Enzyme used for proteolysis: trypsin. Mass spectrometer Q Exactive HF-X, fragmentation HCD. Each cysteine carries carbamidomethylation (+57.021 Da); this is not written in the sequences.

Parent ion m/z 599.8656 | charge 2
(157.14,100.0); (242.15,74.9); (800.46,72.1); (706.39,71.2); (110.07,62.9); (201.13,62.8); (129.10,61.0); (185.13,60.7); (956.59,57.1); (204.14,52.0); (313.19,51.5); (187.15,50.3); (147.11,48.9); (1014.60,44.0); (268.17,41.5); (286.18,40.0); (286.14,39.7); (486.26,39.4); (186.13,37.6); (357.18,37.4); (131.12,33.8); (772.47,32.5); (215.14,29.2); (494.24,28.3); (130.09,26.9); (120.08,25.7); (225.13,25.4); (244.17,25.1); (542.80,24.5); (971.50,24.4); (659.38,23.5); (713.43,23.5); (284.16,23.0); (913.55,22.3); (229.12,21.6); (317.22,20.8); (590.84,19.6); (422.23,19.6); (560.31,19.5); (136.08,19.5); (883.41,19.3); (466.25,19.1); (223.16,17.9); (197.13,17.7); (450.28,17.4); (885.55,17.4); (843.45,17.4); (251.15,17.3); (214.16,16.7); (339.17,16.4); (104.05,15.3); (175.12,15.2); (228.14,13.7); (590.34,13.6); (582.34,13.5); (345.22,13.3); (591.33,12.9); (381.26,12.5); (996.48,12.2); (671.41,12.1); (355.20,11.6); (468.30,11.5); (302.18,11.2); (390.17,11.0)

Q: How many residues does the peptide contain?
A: The peptide is 12 residues long.

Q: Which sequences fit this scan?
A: AITLSIPGTTPK
How sure: secure
Alternatives: none found

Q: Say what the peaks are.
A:
129.10	y1-18
130.09	y1-17
147.11	y1
157.14	a2
185.13	b2
244.17	y2
268.17	b3-18
284.16	TLS-18 internal
286.18	b3
302.18	TLS internal
345.22	y3
355.20	SIPG internal
357.18	PGTT internal
713.43	y7
800.46	y8
913.55	y9
1014.60	y10
Another precursor seems to contribute: IQAIIVDQLGK/2 at m/z 599.37, with y2 204.14, b2 242.15, b3 313.19, y3 317.22, y5 560.31, y6 659.38, y7 772.47, y8 885.55, y9 956.59